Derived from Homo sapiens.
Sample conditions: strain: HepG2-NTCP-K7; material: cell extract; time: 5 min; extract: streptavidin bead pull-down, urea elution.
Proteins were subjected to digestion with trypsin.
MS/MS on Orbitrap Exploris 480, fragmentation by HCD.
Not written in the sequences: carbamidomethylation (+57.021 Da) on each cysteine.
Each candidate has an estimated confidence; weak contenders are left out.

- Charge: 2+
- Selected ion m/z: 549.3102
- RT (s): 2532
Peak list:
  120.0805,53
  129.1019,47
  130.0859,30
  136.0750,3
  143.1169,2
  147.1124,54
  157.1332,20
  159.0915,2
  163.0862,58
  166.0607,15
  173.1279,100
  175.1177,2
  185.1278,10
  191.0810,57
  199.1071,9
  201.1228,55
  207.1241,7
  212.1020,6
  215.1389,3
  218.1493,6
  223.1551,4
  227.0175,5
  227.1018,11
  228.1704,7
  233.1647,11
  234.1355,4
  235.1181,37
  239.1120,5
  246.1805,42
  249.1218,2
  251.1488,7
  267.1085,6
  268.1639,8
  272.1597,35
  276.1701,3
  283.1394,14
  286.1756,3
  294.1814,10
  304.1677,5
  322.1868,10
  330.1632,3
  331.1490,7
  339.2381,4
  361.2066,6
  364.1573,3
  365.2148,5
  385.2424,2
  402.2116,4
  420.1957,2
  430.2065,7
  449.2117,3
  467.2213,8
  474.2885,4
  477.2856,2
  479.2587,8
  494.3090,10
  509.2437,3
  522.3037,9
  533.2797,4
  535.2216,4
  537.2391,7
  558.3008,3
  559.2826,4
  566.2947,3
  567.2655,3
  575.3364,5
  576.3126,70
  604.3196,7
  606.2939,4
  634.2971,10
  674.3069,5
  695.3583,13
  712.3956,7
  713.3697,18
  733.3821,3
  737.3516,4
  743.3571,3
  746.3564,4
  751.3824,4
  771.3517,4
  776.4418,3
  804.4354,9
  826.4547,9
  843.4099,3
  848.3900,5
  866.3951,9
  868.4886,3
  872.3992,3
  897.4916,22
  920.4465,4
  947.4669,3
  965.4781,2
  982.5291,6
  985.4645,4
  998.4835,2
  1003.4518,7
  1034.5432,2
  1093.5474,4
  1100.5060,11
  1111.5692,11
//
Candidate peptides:
1. SLALHPNAFK: 0.99
PTMs: none
Error: +2.7 ppm
Matched intensity: 58%
Bond coverage: 8 of 9
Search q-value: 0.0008
From protein: DNA-dependent protein kinase catalytic subunit (PRKDC, P78527)
Protein positions: 1065-1074
Species: Homo sapiens
Neutral mass: 1096.606 Da
Fragment assignments:
- y1, 147.1124
- y2, 294.1814
- y3, 365.2148
- y4, 479.2587
- y5, 576.3126
- y6, 713.3697
- y7, 826.4547
- y8, 897.4916
- b2, 201.1228
- b3, 272.1597
- b4, 385.2424
- b5, 522.3037
- b8, 804.4354
- y1-H2O, 129.1019
- y1-NH3, 130.0859
- y2-H2O, 276.1701
- y5-NH3, 559.2826
- a2, 173.1279
- a5, 494.3090
- a8, 776.4418
- internal LA-CO, 157.1332
- internal LA, 185.1278
- internal HP-CO, 207.1241
- internal PN, 212.1020
- internal LH-CO, 223.1551
- internal HP, 235.1181
- internal LH, 251.1488
- internal PNA, 283.1394
- internal ALH, 322.1868
- internal HPNA, 420.1957
- internal PNAF, 430.2065
- F immonium, 120.0805